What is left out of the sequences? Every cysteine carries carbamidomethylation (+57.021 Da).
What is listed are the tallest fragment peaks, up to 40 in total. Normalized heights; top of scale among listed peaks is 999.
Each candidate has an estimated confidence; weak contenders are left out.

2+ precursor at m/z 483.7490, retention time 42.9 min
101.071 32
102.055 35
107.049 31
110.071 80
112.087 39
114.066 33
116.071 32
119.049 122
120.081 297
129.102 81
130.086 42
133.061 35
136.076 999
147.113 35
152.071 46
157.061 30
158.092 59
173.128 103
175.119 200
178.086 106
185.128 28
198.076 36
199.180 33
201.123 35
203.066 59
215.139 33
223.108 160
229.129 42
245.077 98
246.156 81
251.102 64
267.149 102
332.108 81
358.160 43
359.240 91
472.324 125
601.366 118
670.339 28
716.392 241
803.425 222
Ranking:
1. YSDEIIAR, probability 0.99
Chemical formula: C42H67N11O15; Calculated monoisotopic mass: 965.4818 Da; Precursor mass error: +1.7 ppm; Share of listed intensity explained: 67%; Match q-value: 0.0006; Residues the ladder does not order: none
Peak identities:
101.071 32 n/a
102.055 35 immonium E
107.049 31 n/a
110.071 80 n/a
112.087 39 immonium R-NH3
114.066 33 n/a
116.071 32 n/a
119.049 122 n/a
120.081 297 n/a
129.102 81 n/a
130.086 42 n/a
133.061 35 n/a
136.076 999 immonium Y
147.113 35 n/a
152.071 46 n/a
157.061 30 n/a
158.092 59 y1-NH3
173.128 103 n/a
175.119 200 y1
178.086 106 n/a
185.128 28 int IA
198.076 36 n/a
199.180 33 n/a
201.123 35 n/a
203.066 59 int SD
215.139 33 n/a
223.108 160 a2
229.129 42 y2-NH3
245.077 98 int DE
246.156 81 y2
251.102 64 b2
267.149 102 n/a
332.108 81 int SDE
358.160 43 int DEI
359.240 91 y3
472.324 125 y4
601.366 118 y5
670.339 28 n/a
716.392 241 y6
803.425 222 y7

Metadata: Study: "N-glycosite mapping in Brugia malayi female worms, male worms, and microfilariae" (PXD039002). The sample under study is from Brugia malayi. The sample: material: microfilariae; time: microfilariae; treatment: PNGase F deglycosylation in 18O water; extract: total tryptic peptides (no enrichment). The protease used was trypsin. Fragmentation by HCD; spectra measured on Q Exactive.